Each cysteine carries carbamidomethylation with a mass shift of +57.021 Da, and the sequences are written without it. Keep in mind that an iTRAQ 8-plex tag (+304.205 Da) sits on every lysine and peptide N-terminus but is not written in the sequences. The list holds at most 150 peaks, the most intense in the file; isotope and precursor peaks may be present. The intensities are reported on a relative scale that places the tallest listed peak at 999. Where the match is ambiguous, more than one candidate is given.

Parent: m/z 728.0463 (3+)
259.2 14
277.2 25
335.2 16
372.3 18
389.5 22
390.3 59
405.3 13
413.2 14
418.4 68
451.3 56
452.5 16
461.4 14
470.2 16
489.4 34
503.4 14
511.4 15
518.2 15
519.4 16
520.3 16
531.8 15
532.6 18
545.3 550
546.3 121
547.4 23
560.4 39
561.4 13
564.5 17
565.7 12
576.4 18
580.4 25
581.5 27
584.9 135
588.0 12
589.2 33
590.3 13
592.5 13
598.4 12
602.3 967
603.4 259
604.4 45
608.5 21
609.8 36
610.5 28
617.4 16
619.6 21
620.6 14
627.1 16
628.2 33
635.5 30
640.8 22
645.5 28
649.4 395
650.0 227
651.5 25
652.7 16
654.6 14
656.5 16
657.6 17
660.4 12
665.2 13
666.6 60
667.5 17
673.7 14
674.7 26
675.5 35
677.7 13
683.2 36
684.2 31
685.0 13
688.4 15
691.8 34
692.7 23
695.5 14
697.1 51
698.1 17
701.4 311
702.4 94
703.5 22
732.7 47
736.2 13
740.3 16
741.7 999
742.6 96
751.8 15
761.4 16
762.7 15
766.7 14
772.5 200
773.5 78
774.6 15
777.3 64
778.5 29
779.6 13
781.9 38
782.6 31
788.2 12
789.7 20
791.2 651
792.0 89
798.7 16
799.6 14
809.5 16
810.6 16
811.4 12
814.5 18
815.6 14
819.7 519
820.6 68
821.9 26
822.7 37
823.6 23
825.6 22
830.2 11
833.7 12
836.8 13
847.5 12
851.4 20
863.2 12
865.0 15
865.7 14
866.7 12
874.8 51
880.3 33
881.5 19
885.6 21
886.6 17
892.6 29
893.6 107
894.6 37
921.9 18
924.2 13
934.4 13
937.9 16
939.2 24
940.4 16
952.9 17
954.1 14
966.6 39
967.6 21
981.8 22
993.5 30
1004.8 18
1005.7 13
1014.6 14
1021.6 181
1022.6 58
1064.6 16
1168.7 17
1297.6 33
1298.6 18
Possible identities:
1. LAADFAQM(+15.99)ELAVGPLCR (99%)
Chemical formula: C88[13C]7H156N25[15N]O28S2 | Theoretical neutral mass: 2181.1229 Da | Error: -2.7 ppm | Explained intensity: 67% | Bond coverage: 12 of 16 | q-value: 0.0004 | Precursor neutral mass: 2181.117 Da
Labelled peaks: a1 (390.3) | b1 (418.4) | b2 (489.4) | y4 (545.3) | y4 isotope (546.3) | b3 (560.4) | b3 isotope (561.4) | y10^2+ (581.5) | b8^2+ (584.9) | y5 (602.3) | y5 isotope (603.4) | y11^2+ (645.5) | b9^2+ (649.4) | b4 (675.5) | y6 (701.4) | y6 isotope (702.4) | b11^2+ (741.7) | y7 (772.5) | y7 isotope (773.5) | b12^2+ (791.2) | b13^2+ (819.7) | y8 (885.6) | b6 (893.6) | b6 isotope (894.6) | b7 (1021.6) | b7 isotope (1022.6) | b9 (1297.6) | b9 isotope (1298.6)

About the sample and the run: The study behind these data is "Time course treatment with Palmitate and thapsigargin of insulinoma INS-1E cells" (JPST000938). Sampled organism(s): Rattus rattus. Sample details: material: INS-1E insulinoma cells; strain: INS-1E. Proteolytic enzyme: trypsin. Acquisition details: instrument LTQ Orbitrap Velos, fragmentation CID. Low-resolution MS/MS; allow 0.5 m/z on fragment masses.